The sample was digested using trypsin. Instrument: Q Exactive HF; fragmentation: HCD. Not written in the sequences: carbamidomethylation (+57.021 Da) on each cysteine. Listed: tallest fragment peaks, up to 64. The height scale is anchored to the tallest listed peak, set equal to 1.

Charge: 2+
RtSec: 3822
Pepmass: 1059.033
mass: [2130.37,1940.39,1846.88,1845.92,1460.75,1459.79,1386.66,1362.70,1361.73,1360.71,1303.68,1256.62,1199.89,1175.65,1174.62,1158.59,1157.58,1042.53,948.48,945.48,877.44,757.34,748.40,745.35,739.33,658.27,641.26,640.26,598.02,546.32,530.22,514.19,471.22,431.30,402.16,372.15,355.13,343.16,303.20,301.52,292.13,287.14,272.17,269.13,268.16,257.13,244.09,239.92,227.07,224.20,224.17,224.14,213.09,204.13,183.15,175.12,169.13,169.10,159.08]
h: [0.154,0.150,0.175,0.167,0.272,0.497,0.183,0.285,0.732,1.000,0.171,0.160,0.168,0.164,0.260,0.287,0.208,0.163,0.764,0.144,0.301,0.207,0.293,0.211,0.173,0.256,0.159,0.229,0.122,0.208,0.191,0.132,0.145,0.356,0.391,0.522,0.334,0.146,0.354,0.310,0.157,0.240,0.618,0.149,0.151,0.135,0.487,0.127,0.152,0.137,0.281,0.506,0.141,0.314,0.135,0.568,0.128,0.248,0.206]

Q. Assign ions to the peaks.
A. {"y2 +GK": 204.13, "y3 +V": 303.20, "y4 +K": 431.30, "y5 +D": 546.32, "y7 +AM": 748.40, "y8 +E": 877.44, "y9 +A": 948.48, "y12 +ELI": 1303.68, "y13 +G": 1360.71, "y14 +V": 1459.79, "b2 +SA": 159.08, "b3 +Q": 287.14, "b4 +D": 402.16, "b5 +Q": 530.22, "b6 +Q": 658.27, "b7 +V": 757.34, "b3-18": 269.13, "b6-18": 640.26, "b6-17": 641.26, "b7-18": 739.33, "internal QD": 244.09, "internal QQ": 257.13, "internal QDQ": 372.15, "internal DQQV": 471.22}

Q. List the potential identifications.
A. SAQDQQVGELIAEAMDKVGK - very high, 99%